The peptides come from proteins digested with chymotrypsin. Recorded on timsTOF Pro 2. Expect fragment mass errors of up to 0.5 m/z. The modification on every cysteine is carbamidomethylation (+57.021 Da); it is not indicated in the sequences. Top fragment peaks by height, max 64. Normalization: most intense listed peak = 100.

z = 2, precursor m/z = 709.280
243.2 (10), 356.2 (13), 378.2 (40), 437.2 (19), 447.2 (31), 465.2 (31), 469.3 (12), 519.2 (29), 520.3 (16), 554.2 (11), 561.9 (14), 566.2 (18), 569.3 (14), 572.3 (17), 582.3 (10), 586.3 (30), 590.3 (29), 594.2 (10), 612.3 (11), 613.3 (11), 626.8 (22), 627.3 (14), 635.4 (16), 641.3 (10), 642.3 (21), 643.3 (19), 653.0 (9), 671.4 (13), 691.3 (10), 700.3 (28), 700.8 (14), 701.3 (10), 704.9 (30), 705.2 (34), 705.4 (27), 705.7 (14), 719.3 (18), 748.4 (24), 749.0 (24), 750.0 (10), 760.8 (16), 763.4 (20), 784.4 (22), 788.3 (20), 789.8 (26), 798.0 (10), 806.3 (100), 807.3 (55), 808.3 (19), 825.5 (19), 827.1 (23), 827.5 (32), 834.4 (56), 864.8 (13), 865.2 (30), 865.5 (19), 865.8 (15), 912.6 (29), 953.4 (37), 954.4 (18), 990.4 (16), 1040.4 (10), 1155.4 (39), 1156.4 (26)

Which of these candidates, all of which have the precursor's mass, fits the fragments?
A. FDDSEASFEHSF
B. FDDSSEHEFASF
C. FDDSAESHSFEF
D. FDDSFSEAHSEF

D, i.e. FDDSFSEAHSEF.

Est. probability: 0.99
Matched peaks:
y4	519.2
y5	590.3
y6	719.3
y7	806.3
y8	953.4
y9	1040.4
y10	1155.4
b3	378.2
b4	465.2
b5	612.3
y5-H2O	572.3
y7-H2O	788.3
b4-H2O	447.2
b5-H2O	594.2
a4	437.2
p-H2O^2	700.3
y7 13C	807.3
y8 13C	954.4
y10 13C	1156.4